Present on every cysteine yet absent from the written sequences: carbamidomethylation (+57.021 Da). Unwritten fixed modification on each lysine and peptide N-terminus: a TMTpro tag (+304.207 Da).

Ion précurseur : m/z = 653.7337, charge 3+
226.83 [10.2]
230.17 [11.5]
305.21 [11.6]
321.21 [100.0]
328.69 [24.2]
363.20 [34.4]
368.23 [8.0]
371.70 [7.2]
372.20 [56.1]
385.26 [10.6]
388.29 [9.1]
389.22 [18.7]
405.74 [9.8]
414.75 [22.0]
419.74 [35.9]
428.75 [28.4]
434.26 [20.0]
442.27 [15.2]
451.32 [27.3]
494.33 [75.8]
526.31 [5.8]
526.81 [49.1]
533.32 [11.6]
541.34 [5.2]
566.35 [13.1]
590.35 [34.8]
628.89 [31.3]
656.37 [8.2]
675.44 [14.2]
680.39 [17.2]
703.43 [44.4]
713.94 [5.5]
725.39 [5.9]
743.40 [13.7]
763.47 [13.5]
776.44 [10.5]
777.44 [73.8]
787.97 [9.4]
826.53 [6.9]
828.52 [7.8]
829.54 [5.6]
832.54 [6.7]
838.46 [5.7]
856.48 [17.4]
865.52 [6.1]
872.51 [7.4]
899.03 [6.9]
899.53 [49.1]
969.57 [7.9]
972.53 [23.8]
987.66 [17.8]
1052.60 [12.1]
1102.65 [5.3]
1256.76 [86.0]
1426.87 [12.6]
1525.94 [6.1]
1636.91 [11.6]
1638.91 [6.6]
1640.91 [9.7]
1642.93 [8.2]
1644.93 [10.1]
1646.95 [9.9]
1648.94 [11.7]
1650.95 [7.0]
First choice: EVGIPGDLGKPIR, probability 98%
Modifications: only the fixed ones; Calculated monoisotopic mass: 1958.1810 Da; Share of listed intensity explained: 35%; Bond coverage: 6 of 12; Protein match: Transcriptional regulator (Bd3830, Q6MGU1); Species: Bdellovibrio bacteriovorus
Peak labels: 305.21 = cleaved tag, 368.23 = y3-NH3, 385.26 = y3, 434.26 = b1, 494.33 = y6^2, 533.32 = b2, 590.35 = b3, 628.89 = y9^2, 675.44 = a4, 703.43 = b4, 713.94 = y11^2, 763.47 = y12^2, 787.97 = b10^2, 872.51 = int. PGDLGK, 972.53 = b7, 987.66 = y6, 1256.76 = y9, 1426.87 = y11, 1525.94 = y12
Likely also present: HVDSLITIPNDK [z=3] - 451.32 = y1, 541.34 = b2, 566.35 = y2, 656.37 = b3, 680.39 = y3, 743.40 = b4, 777.44 = y4, 856.48 = b5, 969.57 = b6

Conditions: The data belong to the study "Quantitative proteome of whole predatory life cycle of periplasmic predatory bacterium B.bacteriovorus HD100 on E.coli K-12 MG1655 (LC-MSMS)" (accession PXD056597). The sample was sourced from Bdellovibrio bacteriovorus HD100. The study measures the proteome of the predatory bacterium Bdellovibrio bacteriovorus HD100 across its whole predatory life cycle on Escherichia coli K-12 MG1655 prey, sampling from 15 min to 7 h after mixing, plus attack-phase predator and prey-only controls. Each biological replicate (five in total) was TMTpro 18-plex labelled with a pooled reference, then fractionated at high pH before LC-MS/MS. Cleaved with trypsin. Instrument used: Orbitrap Fusion Lumos.